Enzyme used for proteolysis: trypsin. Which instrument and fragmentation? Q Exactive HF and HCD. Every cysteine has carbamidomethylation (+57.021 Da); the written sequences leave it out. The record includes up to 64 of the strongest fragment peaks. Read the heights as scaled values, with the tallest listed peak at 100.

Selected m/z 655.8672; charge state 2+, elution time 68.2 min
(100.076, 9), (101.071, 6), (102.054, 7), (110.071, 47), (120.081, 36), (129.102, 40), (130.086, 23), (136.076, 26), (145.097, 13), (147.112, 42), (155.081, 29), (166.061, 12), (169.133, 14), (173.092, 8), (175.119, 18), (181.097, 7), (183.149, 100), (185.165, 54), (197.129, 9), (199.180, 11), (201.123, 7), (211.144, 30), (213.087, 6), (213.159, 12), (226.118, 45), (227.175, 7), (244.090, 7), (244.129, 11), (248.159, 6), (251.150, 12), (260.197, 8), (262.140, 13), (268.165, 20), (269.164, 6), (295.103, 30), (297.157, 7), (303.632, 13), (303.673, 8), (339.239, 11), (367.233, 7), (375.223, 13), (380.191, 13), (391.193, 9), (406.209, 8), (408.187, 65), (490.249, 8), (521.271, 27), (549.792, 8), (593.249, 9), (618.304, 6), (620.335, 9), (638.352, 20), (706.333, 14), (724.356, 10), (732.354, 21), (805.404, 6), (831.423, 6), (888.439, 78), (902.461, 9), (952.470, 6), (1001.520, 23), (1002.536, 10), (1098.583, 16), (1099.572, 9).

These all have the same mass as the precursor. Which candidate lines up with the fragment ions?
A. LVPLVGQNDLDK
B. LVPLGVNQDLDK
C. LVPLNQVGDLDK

B, peptide LVPLGVNQDLDK. Per candidate, the matched b and y ions number 10 for A, 12 for B and 9 for C.

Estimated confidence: 0.99
Peaks accounted for:
- 888.439: y8
- 185.165: a2
- 147.112: y1
- 129.102: y1-H2O
- 130.086: y1-NH3
- 1001.520: y9
- 732.354: y6
- 268.165: internal PLG
- 1098.583: y10
- 375.223: y3
- 262.140: y2
- 213.159: b2
- 244.129: y2-H2O
- 549.792: y10(2+)
- 490.249: y4
- 367.233: internal VPLG
- 618.304: y5
- 831.423: y7
- 101.071: imm(Q)
Probable second peptide in the scan: LLHSFHSELPVLSDSER/3 at m/z 656.00, with y1 175.119, b2 227.175, y3 391.193, y5 593.249, y6 706.333, y7 805.404, y8 902.461